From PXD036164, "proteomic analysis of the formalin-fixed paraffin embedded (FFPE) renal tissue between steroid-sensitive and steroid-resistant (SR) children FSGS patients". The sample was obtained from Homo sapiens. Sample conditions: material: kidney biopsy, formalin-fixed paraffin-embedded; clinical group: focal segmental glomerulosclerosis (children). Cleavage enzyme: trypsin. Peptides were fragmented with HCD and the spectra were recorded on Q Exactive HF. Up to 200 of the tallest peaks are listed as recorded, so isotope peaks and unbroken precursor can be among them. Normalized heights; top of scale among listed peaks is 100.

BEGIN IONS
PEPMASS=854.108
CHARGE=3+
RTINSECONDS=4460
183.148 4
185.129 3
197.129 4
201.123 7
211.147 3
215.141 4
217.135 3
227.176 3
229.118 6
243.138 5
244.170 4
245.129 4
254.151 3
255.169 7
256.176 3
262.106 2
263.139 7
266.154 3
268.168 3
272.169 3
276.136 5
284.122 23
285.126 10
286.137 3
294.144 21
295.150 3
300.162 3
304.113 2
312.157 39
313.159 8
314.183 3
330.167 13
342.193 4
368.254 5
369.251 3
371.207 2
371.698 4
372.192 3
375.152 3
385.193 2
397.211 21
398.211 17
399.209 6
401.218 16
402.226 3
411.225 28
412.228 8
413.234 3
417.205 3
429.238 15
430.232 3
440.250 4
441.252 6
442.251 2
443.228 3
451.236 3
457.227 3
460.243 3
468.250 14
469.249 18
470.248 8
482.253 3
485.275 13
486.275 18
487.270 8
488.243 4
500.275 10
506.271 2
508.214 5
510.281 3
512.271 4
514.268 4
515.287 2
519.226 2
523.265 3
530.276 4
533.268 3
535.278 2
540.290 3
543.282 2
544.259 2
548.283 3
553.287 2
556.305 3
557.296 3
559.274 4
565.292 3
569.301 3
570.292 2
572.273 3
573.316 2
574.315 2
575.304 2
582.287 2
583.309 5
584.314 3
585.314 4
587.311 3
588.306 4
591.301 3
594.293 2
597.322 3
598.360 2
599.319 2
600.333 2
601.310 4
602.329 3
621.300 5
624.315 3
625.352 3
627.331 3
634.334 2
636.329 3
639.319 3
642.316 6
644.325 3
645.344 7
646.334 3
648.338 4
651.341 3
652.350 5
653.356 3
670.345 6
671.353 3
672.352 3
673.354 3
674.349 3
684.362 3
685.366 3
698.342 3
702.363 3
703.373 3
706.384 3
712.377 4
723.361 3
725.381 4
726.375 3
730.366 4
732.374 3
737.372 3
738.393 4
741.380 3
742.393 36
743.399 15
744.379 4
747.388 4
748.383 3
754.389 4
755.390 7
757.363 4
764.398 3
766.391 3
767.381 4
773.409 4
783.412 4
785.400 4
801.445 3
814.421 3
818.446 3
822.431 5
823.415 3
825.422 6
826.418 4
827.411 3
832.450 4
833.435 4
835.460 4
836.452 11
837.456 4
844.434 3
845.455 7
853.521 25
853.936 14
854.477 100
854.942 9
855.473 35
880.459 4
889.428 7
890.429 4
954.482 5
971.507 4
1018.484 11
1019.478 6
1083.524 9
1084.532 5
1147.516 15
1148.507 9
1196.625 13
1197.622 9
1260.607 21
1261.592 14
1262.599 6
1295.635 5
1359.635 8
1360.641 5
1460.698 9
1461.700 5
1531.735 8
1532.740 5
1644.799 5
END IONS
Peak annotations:
ion	m/z
y3 +PER	401.218
y4 +F	548.283
y5 +P	645.344
y6 +P	742.393
y6++	371.698
y7 +M[Oxidation]	889.428
y8 +E	1018.484
y9 +E	1147.516
y10 +L	1260.607
y11 +V	1359.635
y12 +T	1460.698
y13 +A	1531.735
y13++	766.391
y14 +L	1644.799
b2 +[Formyl]-LS	229.118
b3 +T	330.167
b4 +V	429.238
b5 +A	500.275
b6 +S	587.311
y4-H2O	530.276
y5-H2O	627.331
y9-CH4SO	1083.524
y13-H2O++	757.363
y14-NH3++	814.421
b3-H2O	312.157
b4-H2O	411.225
b6-H2O	569.301
b7-H2O	670.345
a2	201.123
internal-ASTD	375.152
b3-H2O M+1	313.159
b4-H2O M+1	412.228
b4-H2O M+2	413.234
b7-H2O M+1	671.353
b7-H2O M+2	672.352
y6 M+1	743.399
y7 M+1	890.429
y9-CH4SO M+1	1084.532
y11 M+1	1360.641
y12 M+1	1461.700
y13 M+1	1532.740
Top candidate: [Formyl]-LSTVASTDILATVLEEM[Oxidation]PPFPER
Match confidence: highly likely
Modified residues: formylation on the N-terminus and oxidation on M17; Molecular formula: C113H182N26O39S; Cleavages seen: 17 of 22; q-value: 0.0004; Protein match: AP-2 complex subunit alpha-2 (AP2A2, O94973); Location: 585-607; Precursor neutral mass: 2559.302 Da